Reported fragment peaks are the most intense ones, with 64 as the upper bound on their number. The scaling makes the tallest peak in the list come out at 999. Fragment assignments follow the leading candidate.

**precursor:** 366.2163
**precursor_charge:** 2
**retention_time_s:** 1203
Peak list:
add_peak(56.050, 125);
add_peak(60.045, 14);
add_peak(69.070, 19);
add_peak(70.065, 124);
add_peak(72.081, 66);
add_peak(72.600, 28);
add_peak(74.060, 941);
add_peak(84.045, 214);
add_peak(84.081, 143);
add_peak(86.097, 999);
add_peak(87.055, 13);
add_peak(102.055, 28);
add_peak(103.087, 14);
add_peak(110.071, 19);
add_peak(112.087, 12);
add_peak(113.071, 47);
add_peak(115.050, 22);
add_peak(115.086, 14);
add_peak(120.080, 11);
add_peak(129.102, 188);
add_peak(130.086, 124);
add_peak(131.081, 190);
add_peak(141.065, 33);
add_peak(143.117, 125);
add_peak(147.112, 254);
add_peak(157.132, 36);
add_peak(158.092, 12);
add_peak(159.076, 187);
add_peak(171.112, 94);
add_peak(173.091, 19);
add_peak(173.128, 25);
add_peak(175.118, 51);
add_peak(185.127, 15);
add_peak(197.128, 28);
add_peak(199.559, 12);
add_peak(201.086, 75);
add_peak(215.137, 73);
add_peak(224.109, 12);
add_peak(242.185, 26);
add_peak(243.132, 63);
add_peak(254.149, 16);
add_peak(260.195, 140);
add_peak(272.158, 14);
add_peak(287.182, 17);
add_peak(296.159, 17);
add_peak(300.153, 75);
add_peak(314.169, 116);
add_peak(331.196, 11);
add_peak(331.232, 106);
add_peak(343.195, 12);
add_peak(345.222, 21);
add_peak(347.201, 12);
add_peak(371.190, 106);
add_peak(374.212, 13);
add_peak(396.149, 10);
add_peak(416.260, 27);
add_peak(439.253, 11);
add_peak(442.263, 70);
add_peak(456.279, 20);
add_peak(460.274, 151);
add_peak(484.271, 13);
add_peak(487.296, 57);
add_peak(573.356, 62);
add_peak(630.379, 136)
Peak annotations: 147.112 y1, 260.195 y2, 331.232 y3, 460.274 y4, 573.356 y5, 287.182 y5^2, 630.379 y6, 159.076 b2, 272.158 b3, 129.102 y1-H2O, 130.086 y1-NH3, 242.185 y2-H2O, 442.263 y4-H2O, 141.065 b2-H2O, 254.149 b3-H2O, 74.060 a1, 131.081 a2, 143.117 int(GI-CO), 157.132 int(AL-CO), 171.112 int(GI), 173.091 int(EA-CO), 185.127 int(AL), 201.086 int(EA), 215.137 int(IE-CO), 243.132 int(IE), 296.159 int(IEA-H2O), 300.153 int(GIE), 314.169 int(IEA), 371.190 int(GIEA), 84.045 E-H2O immonium, 84.081 K-NH3 immonium, 86.097 L/I immonium, 102.055 E immonium
First choice: TGIEALK
P(correct): 0.99
Modified residues: none
Formula: C32H58N8O11
Bond coverage: 6 of 6
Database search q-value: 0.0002
From protein: phosphoserine phosphatase (thrH, A0A0K2GIK2)
Protein positions: 27-33
Species: Nitrospira moscoviensis
Precursor neutral mass: 730.418 Da

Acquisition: The biological material was derived from Nitrospira moscoviensis. Recorded for this sample: run type: fraction series; strain: M-1; genome: NZ_CP011801.1; material: cells; medium: NOB mineral salts medium with nitrite; setting: membrane bioreactor, steady state; extract: soluble protein fraction, high pH reversed-phase fractionated; fraction: high pH fraction 2. Protein cleavage by trypsin. Mass spectrometer used: Q Exactive.